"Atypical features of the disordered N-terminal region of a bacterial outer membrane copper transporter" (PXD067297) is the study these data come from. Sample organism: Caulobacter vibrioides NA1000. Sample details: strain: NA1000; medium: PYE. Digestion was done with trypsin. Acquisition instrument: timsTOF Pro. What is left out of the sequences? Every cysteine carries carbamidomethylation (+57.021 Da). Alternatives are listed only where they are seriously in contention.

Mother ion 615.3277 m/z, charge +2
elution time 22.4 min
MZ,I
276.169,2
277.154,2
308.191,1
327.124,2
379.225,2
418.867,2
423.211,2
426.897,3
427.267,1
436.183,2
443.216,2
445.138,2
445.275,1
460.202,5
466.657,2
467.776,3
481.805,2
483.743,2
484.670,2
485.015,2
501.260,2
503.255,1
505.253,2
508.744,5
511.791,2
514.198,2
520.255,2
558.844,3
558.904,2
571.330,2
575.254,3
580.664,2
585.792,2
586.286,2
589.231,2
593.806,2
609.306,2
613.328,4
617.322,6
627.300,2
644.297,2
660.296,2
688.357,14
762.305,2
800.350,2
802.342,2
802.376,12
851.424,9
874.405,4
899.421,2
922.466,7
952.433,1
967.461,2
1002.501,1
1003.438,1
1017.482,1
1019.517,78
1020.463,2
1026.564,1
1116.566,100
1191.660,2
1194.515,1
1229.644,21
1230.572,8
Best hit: LPPAYAGDQVAK [0.99]
PTMs: none
Molecular formula: C56H88N14O17
Share of listed intensity explained: 67%
Source protein: TonB-dependent receptor (CCNA_03023, A0A0H3CAJ6)
Measured neutral mass: 1228.641 Da
Marked peaks: b3 = 308.191 | y4-H2O = 427.267 | y4 = 445.275 | y10-H2O++ = 501.260 | b6 = 613.328 | y6 = 617.322 | y7 = 688.357 | y8 = 851.424 | y9 = 922.466 | y10-NH3 = 1002.501 | y10 = 1019.517 | y11 = 1116.566 | p = 1229.644